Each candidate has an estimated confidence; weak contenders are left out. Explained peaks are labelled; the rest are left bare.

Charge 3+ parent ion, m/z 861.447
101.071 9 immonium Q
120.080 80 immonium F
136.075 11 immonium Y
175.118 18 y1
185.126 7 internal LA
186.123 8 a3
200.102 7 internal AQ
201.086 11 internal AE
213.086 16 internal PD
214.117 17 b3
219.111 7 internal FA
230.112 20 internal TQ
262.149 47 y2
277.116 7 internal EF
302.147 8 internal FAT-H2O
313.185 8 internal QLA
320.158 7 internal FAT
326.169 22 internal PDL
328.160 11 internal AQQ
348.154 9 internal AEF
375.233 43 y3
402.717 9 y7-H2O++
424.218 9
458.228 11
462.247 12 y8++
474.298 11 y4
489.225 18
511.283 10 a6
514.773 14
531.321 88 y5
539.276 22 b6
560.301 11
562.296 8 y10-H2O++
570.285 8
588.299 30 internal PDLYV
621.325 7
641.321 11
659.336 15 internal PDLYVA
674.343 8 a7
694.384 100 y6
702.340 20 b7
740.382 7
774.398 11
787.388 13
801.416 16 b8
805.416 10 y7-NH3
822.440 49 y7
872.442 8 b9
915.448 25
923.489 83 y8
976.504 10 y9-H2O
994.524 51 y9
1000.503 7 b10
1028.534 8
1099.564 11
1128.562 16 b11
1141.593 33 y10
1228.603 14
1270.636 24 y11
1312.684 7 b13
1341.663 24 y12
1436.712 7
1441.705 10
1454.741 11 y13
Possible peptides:
1. GGVPDLYVAQQLAEFATQYGVISR (99%)
Modifications: none
Share of listed intensity explained: 85%
Backbone bonds with an ion: 19 of 23
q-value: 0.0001
From protein: NAD(P)-binding domain-containing protein (AXG93_960s1210, A0A176VIE5)
Location: 217-240
Species: Marchantia polymorpha
Precursor neutral mass: 2581.319 Da
Order not shown by the fragments: G1-V3, P4-L6

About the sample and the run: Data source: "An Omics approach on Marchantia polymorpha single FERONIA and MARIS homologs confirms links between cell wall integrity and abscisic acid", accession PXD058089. Biological source: Marchantia polymorpha. Conditions of this sample: run type: fraction series; material: thallus with rhizoids; pooled conditions: Tak-1, Tak-2, Mpfer-1, Mpmri-1; extract: strong cation exchange fractionation; fraction: SCX fraction 7. enzyme=trypsin. Acquisition details: instrument Q Exactive Plus, fragmentation HCD.